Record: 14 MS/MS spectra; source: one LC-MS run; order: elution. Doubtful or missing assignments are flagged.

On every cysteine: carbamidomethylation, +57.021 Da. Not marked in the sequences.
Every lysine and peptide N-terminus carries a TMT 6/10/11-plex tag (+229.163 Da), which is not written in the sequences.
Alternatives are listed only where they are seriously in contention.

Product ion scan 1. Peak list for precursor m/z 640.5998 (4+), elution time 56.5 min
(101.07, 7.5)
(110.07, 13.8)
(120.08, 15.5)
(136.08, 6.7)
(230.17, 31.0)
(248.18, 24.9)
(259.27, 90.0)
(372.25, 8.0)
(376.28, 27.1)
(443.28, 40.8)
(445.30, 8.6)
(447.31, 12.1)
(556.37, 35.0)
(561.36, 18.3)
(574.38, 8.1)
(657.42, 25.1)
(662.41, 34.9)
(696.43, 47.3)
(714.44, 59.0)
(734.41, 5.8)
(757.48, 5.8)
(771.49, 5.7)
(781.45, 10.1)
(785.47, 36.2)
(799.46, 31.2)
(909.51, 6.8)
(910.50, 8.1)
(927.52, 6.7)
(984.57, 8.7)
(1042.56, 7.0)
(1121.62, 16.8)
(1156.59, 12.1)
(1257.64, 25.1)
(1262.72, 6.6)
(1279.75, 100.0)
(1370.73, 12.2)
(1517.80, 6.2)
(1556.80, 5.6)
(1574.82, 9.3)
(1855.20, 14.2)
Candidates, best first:
#1 AAALTGAQAGFLTNDQHTNAK picked at isotope +1 (prob. 99%)
Formula: C105[13C]8H182N30[15N]2O35; Bond coverage: 18 of 20; Order not fixed by the main ion series: A1-A2, Q8-A9
Assignments: b6 714.44, b6-H2O 696.43, b3 443.28, b7 785.47, b4 556.37, y4 662.41, y5 799.46, tag ion 230.17, y1 376.28, b5 657.42, y9 1257.64, y3 561.36, immonium F 120.08, immonium H 110.07, y10 1370.73, y8 1156.59, y2 447.31, y5-H2O 781.45, y12 1574.82, b9 984.57, y6-NH3 910.50, b2 372.25, immonium Q 101.07, y7 1042.56, y6-H2O 909.51, y6 927.52, y11 1517.80, a7 757.48, y12-H2O 1556.80

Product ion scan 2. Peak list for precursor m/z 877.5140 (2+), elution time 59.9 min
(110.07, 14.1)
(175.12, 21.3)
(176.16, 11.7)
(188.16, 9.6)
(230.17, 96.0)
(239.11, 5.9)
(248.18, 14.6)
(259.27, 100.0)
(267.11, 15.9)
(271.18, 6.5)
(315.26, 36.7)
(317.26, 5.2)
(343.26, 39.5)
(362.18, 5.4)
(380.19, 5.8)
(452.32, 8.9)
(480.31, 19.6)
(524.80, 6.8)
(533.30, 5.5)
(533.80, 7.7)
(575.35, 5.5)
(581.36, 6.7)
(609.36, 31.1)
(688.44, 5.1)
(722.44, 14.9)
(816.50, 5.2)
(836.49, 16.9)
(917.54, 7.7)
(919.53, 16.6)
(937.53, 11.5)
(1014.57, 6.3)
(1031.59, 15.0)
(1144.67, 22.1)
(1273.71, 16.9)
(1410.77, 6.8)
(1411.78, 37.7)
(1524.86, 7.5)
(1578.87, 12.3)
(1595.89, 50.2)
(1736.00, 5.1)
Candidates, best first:
#1 IHEINTQLSTVIR picked at isotope +1 (prob. 99%)
Formula: C74[13C]4H134N21[15N]O23; Bond coverage: 9 of 12; Order not fixed by the main ion series: S9-I12
Assignments: tag ion 230.17, b1 343.26, y12 isotope 1411.78, a1 315.26, b3 609.36, y10 1144.67, y1 175.12, b2 480.31, b5 836.49, y11 1273.71, b6-H2O 919.53, internal HE 267.11, y9 1031.59, b4 722.44, immonium H 110.07, b6 937.53, a2 452.32, y8 917.54, b7++ isotope 533.80, y12 1410.77, a3 581.36, y2-NH3 271.18, y9-NH3 1014.57, internal HE-CO 239.11, internal HEI 380.19, y5 575.35, b7++ 533.30, internal HEI-H2O 362.18, y7 816.50, y6 688.44

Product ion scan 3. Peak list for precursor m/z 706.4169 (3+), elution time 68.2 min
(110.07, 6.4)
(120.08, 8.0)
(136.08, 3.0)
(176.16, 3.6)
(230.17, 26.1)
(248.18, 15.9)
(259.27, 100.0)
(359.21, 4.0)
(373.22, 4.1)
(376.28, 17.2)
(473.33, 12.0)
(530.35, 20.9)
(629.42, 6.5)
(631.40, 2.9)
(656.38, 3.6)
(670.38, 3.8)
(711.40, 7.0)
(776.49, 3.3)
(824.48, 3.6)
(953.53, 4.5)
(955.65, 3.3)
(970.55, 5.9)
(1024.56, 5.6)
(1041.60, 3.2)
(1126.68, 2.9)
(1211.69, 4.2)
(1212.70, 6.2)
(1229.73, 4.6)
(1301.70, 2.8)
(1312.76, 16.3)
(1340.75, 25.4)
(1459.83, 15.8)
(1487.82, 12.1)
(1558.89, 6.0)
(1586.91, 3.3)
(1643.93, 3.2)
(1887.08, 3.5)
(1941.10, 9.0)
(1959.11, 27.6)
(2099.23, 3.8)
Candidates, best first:
#1 EVNRIEALGQFVGPK picked at isotope +2 (prob. 99%)
Formula: C90[13C]8H161N23[15N]2O26; Bond coverage: 8 of 14; Order not fixed by the main ion series: V2-E6, A7-G9
Assignments: tag ion 230.17, y3 530.35, y1 376.28, y2 473.33, immonium F 120.08, b4-NH3 711.40, y4 629.42, b9 isotope 1212.70, b6 970.55, b7-NH3 1024.56, b6-NH3 953.53, b9 1211.69, b1 359.21, b10++ 670.38, b5-NH3 824.48, y5 776.49

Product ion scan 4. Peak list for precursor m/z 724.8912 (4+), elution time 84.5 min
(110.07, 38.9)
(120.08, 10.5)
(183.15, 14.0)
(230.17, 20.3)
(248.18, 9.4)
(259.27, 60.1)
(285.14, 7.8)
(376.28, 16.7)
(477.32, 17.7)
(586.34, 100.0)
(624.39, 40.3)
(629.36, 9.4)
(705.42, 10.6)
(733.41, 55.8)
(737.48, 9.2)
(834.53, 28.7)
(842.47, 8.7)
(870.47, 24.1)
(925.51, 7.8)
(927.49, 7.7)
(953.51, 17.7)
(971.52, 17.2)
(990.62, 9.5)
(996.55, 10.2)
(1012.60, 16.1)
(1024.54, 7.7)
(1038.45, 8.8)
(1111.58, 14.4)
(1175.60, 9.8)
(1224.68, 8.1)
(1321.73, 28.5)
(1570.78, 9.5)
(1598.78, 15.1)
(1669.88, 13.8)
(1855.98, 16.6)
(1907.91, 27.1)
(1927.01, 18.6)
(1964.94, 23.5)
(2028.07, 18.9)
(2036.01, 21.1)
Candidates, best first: none found

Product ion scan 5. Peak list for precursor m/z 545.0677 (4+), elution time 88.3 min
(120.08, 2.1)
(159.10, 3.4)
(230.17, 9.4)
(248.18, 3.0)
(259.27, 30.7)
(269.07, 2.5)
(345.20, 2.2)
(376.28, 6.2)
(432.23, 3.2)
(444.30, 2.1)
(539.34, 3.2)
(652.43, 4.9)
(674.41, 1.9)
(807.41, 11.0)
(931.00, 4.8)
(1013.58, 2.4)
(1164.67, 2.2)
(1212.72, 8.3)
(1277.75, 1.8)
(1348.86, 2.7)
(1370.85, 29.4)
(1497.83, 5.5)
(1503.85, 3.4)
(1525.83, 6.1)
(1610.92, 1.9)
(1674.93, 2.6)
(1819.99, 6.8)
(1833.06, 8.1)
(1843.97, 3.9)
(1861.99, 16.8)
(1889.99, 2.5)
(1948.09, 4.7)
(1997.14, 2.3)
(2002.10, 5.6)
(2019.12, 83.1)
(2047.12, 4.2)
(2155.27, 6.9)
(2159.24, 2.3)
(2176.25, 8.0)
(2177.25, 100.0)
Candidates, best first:
#1 DSFLDKLPELYK with a sodium ion in place of a proton (+21.982 Da); the site is not settled (prob. 90%)
Assignments: p 2177.25, y7 1370.85, b5 807.41, tag ion 230.17, y11 1833.06, y1 376.28, b9 1525.83, a9 1497.83, y3 652.43, y2 539.34, b2 432.23, b1 345.20, b6 1164.67, immonium F 120.08, b7 1277.75

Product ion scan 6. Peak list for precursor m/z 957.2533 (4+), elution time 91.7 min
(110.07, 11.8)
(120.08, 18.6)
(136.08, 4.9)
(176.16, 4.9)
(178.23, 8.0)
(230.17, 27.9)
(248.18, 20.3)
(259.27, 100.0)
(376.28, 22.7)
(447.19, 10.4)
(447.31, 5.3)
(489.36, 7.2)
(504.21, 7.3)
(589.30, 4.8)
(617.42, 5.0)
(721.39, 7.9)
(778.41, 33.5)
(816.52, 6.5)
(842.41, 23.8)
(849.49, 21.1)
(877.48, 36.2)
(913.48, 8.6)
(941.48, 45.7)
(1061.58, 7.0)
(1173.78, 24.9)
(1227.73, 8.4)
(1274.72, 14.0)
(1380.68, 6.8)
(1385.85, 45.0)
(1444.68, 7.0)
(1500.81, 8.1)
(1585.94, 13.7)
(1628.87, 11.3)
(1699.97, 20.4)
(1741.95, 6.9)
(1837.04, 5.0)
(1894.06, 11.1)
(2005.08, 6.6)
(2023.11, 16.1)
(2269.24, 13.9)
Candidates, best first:
#1 M(+15.99)NFFGVPSFDGIFVEGHNAEPDKAQQIK (prob. 99%)
Formula: C166[13C]12H268N39[15N]3O49S; Precursor error: +0.9 ppm; Bond coverage: 16 of 27; Order not fixed by the main ion series: M1-G5, P7-G11, A19-E20, P21-D22, A24-Q25
Assignments: b6 941.48, y8 1385.85, b6-CH4SO 877.48, b5-CH4SO 778.41, tag ion 230.17, y6 1173.78, b5 842.41, y1 376.28, y11 1699.97, immonium F 120.08, y14 2023.11, y16 2269.24, y10 1585.94, immonium H 110.07, y13 1894.06, internal PSFD 447.19, a6 913.48, b4-CH4SO 721.39, internal PSFDG 504.21, y2 489.36, b11 1444.68, y15++ 1061.58, b11-CH4SO 1380.68, y14-H2O 2005.08, y5 816.52, y12 1837.04, y3 617.42

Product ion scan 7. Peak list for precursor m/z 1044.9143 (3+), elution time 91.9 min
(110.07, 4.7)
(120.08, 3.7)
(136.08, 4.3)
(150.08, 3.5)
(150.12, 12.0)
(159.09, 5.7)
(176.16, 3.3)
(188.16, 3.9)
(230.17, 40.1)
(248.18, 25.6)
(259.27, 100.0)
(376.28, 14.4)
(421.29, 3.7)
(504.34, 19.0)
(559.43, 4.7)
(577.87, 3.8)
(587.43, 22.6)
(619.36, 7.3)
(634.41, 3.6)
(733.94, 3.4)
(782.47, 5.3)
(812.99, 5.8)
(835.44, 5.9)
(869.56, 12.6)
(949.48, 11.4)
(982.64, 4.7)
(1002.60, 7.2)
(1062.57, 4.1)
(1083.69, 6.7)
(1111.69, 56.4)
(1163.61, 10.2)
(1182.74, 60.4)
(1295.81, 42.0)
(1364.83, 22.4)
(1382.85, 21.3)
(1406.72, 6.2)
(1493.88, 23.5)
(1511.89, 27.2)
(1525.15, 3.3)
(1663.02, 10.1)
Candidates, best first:
#1 KPGQLEALSEITGWTLNSEDQK picked at isotope +1 (prob. 99%)
Formula: C130[13C]12H230N31[15N]3O44; Bond coverage: 17 of 21; Order not fixed by the main ion series: P2-Q4, G13-W14, S18-E19
Assignments: b7 1182.74, b6 1111.69, b8 1295.81, tag ion 230.17, b10 1511.89, b10-H2O 1493.88, b1 587.43, b9-H2O 1364.83, b9 1382.85, y2 504.34, y1 376.28, b4 869.56, y6 949.48, y8 1163.61, y3 619.36, a6 1083.69, y10 1406.72, y5 835.44, b11++ 812.99, immonium W 159.09, a1 559.43, b5 982.64, y7 1062.57

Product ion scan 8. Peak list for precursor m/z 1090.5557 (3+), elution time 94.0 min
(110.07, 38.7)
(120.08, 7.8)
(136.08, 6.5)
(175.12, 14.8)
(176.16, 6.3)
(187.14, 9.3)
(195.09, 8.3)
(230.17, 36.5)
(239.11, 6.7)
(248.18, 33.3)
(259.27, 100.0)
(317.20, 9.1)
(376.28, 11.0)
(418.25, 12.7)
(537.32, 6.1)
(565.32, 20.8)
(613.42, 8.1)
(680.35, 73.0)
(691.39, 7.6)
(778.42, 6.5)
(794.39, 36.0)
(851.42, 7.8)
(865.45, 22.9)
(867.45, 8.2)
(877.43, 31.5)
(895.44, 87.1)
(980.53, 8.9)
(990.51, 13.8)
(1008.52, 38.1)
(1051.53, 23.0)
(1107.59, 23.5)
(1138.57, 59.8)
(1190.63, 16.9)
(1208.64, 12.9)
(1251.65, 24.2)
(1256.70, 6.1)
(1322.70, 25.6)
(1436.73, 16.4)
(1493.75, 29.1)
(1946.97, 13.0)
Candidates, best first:
#1 STFN(+0.98)NTIVTITDTHGNAISWSSAGALGFR picked at isotope +1 (prob. 90%)
Formula: C141[13C]4H223N38[15N]O47; Bond coverage: 19 of 28; Order not fixed by the main ion series: I10-H14, A23-F28
Assignments: b6 895.44, b4 680.35, y11 1138.57, immonium H 110.07, b7 1008.52, tag ion 230.17, b5 794.39, b6-H2O 877.43, y15 1493.75, y13 1322.70, y12 1251.65, b8 1107.59, y10 1051.53, y9 865.45, b3 565.32, b9-H2O 1190.63, y14 1436.73, y1 175.12, b7-H2O 990.51, b16 1946.97, b9 1208.64, b2 418.25, b1 317.20, a7 980.53, internal HG 195.09, a6 867.45, immonium F 120.08, y7 691.39, internal TH 239.11, y8 778.42, a3 537.32

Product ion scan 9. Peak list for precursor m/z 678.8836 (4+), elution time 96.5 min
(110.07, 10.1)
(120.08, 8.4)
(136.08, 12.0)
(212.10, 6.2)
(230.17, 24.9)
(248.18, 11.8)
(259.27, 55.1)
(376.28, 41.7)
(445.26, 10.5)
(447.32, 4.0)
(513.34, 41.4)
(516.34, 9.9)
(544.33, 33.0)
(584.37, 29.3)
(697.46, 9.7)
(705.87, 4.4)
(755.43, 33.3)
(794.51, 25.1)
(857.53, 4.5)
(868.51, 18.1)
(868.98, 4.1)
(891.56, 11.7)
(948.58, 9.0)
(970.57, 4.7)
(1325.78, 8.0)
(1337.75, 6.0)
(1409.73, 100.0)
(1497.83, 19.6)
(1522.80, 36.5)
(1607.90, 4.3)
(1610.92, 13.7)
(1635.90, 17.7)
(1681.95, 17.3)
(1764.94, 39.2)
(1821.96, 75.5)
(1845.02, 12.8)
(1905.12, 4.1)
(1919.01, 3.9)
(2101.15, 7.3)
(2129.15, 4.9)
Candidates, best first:
#1 TNVPNIYAIGDIIEGPPLAHK with a sodium ion in place of a proton (+21.982 Da) (unlocalised) (prob. 90%)
Assignments: b11 1409.73, b15 1821.96, y1 376.28, y2 513.34, b14 1764.94, b12 1522.80, b5 755.43, b3 544.33, y3 584.37, y5 794.51, tag ion 230.17, y12 1497.83, b6 868.51, b13 1635.90, y14 1681.95, y13 1610.92, y15 1845.02, immonium Y 136.08, y6 891.56, b2 445.26, immonium H 110.07, a3 516.34, y4 697.46, y7 948.58, a18 2101.15, internal PN 212.10, b18 2129.15, a13 1607.90, b16 1919.01

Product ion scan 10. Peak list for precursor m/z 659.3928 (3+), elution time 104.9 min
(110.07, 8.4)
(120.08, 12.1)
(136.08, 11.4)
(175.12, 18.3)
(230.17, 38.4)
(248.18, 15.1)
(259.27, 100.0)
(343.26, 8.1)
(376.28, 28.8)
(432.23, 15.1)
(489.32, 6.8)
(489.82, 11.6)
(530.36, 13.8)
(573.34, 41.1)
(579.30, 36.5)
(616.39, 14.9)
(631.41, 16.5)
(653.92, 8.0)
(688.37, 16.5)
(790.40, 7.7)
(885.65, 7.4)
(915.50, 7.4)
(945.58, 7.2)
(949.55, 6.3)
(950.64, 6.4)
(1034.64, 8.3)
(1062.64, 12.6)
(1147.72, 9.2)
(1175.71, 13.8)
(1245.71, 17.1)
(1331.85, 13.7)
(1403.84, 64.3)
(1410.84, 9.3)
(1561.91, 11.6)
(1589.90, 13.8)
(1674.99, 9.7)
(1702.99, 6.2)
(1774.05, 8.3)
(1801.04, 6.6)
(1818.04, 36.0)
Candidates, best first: unassigned

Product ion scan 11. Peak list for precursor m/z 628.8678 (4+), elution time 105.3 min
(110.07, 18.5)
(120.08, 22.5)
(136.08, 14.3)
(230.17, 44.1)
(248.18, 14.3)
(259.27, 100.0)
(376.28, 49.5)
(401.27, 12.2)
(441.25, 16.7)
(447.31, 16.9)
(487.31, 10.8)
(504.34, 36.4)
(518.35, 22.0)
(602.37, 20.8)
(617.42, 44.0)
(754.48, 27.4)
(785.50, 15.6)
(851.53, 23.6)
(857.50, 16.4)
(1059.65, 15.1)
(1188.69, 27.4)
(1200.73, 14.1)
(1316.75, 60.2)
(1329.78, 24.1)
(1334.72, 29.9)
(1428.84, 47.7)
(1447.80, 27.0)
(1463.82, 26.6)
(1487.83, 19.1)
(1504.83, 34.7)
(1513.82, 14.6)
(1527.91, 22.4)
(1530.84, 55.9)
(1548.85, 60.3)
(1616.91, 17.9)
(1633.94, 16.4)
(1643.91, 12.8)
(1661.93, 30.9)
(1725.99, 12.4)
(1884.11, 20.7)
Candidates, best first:
#1 TKEEIEQFLTDSLAKA picked at isotope +2 (prob. 90%)
Formula: C104[13C]12H191N22[15N]3O35; Bond coverage: 6 of 15; Order not fixed by the main ion series: T1-I5, L9-L13, K15-A16
Assignments: b7 1316.75, tag ion 230.17, b6 1188.69, b8 1463.82, immonium F 120.08, y3 518.35, y2 447.31, b5 1059.65

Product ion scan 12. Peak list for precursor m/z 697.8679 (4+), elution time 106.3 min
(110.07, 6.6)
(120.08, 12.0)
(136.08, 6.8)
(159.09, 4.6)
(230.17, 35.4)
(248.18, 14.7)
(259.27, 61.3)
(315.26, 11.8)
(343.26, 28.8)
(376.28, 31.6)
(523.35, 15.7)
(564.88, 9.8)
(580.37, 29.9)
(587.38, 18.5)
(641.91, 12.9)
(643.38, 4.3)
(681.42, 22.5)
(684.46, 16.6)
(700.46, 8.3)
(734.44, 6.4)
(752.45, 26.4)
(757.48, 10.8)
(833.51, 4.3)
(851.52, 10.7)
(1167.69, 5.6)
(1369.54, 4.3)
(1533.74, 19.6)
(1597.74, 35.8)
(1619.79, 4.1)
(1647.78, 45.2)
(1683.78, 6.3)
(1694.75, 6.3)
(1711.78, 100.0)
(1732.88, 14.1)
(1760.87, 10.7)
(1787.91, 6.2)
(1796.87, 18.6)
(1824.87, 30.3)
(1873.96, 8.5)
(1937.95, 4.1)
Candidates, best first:
#1 IPFIGPM(+15.99)SENEDNILVATGFK with a sodium ion in place of a proton (+21.982 Da) (unlocalised) (prob. 90%)
Assignments: b13 1711.78, b13-CH4SO 1647.78, b12 1597.74, tag ion 230.17, y1 376.28, b14 1824.87, y3 580.37, b1 343.26, y5 752.45, y4 681.42, b12-CH4SO 1533.74, a14 1796.87, b3 587.38, y2 523.35, immonium F 120.08, a1 315.26, b5 757.48, y6 851.52, b14-CH4SO 1760.87, b15-CH4SO 1873.96, b4 700.46, y5-H2O 734.44, a13 1683.78, b13-NH3 1694.75, y14 1787.91, y6-H2O 833.51, b15 1937.95

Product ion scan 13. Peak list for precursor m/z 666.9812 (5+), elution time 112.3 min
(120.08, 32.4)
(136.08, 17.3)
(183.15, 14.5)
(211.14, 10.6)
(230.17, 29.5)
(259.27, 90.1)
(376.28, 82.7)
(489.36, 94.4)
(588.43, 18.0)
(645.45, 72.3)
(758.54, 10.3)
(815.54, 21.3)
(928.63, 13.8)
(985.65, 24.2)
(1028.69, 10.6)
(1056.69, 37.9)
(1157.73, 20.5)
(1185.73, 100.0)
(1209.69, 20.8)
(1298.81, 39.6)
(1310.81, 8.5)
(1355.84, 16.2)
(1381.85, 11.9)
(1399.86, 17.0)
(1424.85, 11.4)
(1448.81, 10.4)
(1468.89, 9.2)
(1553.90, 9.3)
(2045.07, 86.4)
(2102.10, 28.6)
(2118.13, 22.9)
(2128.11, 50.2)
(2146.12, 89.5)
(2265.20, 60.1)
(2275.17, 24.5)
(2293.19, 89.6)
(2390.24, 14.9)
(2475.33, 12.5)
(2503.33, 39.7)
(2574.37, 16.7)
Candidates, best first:
#1 VKELGAELTSEYQDTFPLAIGVLK with a sodium ion in place of a proton (+21.982 Da); the site is not settled (prob. 90%)
Assignments: b7 1185.73, y2 489.36, y1 376.28, y4 645.45, b15-NH3 2128.11, b8 1298.81, b6 1056.69, immonium F 120.08, tag ion 230.17, b5 985.65, b3 815.54, a7 1157.73, y3 588.43, immonium Y 136.08, b9 1399.86, internal PL-CO 183.15, b4 928.63, b9-H2O 1381.85, y11 1424.85, internal PL 211.14, a6 1028.69, y5 758.54, b10-H2O 1468.89

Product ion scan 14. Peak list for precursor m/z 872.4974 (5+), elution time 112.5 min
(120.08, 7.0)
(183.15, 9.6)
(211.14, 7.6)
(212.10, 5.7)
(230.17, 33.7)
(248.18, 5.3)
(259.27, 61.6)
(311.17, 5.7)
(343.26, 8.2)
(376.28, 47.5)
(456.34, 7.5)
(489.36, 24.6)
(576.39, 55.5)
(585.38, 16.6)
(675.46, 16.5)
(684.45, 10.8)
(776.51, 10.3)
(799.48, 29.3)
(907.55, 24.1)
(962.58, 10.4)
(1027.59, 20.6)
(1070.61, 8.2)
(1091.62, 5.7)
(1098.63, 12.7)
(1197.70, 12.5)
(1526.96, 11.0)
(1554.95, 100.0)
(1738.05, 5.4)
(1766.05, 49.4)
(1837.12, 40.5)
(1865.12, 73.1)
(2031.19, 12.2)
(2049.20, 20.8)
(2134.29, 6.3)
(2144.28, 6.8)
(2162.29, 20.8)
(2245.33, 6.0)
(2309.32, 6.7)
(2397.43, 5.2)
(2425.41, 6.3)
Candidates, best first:
#1 LLEVDLDAVKPNVPSLM(+15.99)TPIVFTNLAEGETVSIK picked at isotope +2 (prob. 65%)
#2 LLEVDLDAVKPNVPSLM(+15.99)TPIVFTN(+0.98)LAEGETVSIK picked at isotope +1 (prob. 30%)
Assignments, taking the likeliest candidate: b10 1554.95, b13 1865.12, y3 576.39, b12 1766.05, y1 376.28, a13 1837.12, tag ion 230.17, b5 799.48, y2 489.36, b15 2049.20, b16 2162.29, b7 1027.59, b3 585.38, y4 675.46, b8 1098.63, b9 1197.70, b15-H2O 2031.19, a10 1526.96, b4 684.45, y7 962.58, y5 776.51, internal PI-CO 183.15, b1 343.26, internal PI 211.14, b2 456.34, immonium F 120.08, b16-H2O 2144.28, b17 2309.32, a16 2134.29, b17-CH4SO 2245.33, internal PNV 311.17, y8 1091.62, internal PN 212.10, a12 1738.05

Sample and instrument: Organism(s): Bacillus subtilis PY79. Sample conditions: strain: PY79; material: mature spores; extract: high pH reversed-phase peptide fraction; fraction: 6. Protein digestion was performed with trypsin. Measurements were performed with Orbitrap Fusion as the instrument.